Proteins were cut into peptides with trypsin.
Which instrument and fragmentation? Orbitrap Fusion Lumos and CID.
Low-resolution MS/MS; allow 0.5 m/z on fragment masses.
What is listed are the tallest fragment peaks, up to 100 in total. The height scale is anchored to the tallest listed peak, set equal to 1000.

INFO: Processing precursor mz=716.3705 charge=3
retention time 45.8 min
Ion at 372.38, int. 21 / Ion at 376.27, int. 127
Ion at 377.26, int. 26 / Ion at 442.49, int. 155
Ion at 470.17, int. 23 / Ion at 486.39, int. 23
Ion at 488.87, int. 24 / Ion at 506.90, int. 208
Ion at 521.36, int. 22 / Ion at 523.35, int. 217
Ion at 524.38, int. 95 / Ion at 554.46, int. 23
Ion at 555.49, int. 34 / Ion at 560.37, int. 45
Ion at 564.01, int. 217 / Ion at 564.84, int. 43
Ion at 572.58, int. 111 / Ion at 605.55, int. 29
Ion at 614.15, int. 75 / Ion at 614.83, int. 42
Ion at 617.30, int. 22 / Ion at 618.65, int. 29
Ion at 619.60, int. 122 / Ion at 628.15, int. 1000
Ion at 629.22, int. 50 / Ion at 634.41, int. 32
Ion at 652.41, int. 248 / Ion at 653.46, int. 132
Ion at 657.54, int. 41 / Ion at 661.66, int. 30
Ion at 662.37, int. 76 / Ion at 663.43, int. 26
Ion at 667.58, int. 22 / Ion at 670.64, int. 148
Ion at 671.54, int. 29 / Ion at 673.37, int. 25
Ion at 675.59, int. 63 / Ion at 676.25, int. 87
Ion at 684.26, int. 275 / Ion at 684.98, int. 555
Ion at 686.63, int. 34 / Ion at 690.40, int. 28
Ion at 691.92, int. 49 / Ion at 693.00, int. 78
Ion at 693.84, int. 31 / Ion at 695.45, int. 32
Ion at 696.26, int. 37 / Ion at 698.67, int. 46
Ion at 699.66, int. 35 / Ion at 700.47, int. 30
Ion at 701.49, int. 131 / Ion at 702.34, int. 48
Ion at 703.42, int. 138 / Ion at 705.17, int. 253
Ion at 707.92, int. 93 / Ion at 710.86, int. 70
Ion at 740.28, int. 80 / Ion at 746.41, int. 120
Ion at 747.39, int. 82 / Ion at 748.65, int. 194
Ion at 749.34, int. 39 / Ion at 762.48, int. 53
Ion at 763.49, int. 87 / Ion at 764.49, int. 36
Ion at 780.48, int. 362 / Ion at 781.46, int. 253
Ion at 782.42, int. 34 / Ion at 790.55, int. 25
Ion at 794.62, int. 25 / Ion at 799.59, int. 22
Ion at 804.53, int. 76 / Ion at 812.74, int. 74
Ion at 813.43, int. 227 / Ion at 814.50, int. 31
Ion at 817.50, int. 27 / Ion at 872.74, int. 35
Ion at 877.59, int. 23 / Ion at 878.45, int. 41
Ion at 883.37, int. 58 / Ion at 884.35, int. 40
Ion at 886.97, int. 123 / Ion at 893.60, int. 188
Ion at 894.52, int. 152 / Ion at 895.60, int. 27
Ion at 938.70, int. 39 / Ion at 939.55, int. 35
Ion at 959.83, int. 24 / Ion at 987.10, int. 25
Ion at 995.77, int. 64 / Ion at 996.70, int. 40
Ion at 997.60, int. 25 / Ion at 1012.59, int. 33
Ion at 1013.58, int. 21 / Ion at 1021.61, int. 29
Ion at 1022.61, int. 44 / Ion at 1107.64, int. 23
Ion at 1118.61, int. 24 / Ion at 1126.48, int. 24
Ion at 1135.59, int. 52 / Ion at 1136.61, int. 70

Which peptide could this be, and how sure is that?
1. [TMT6plex]-AANMEHENQIQEFK[TMT6plex] [very strong]

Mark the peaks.
* 628.15 = b9++
* 780.48 = y4
* 684.26 = b10++
* 652.41 = y3
* 523.35 = y2
* 564.01 = b8++
* 506.90 = b7++
* 748.65 = b11++
* 893.60 = y5
* 442.49 = b6++
* 653.46 = y3 13C
* 701.49 = y9++
* 376.27 = y1
* 746.41 = b5
* 524.38 = y2 13C
* 763.49 = y4-NH3
* 883.37 = b6
* 762.48 = y4-H2O
* 1135.59 = y7
* 884.35 = b6 13C
* 764.49 = y4-NH3 13C
* 1012.59 = b7
* 634.41 = y3-H2O
* 1021.61 = y6
* 377.26 = y1 13C
* 1126.48 = b8
* 486.39 = b3
* 617.30 = b4
* 1013.58 = b7 13C

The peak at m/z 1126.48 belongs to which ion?
That's b8 at m/z 1126.48, in other words the first 8 residues (AANMEHEN), charge 1+.